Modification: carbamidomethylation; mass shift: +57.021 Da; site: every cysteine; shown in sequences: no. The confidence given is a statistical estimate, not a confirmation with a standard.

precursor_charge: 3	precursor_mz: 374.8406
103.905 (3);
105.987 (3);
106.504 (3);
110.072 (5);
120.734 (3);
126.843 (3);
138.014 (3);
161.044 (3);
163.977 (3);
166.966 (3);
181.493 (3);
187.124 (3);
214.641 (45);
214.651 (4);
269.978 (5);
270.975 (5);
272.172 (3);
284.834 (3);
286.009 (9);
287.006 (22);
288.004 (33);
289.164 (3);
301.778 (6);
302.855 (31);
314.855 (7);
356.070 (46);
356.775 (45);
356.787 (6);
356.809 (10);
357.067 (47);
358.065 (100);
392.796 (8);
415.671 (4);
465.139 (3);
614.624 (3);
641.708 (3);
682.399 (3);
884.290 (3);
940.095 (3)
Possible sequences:
* AM[+15.9949]RCCRPR: 0.90
Modifications: oxidation on M2
Theoretical neutral mass: 1121.5005 Da
Precursor error: -0.4 ppm
Cleavages seen: 2 of 7
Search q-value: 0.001
Protein's organism: Homo sapiens
Neutral mass: 1121.500 Da
Residues the ladder does not order: A1-C5, P7-R8
Fragment matches:
272.172	y2 +PR
214.641	y3++ +R

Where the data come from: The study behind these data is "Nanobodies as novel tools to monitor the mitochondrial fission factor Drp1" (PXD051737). Sample from Homo sapiens. Experimental condition: strain: HEK293; material: cell lysate pull-down (bound fraction); extract: nanotrap immunoprecipitation. Proteins were subjected to digestion with trypsin. The spectra were recorded on Q Exactive HF. Fragment m/z values are singly charged equivalents where a charge could be assigned, and as recorded otherwise.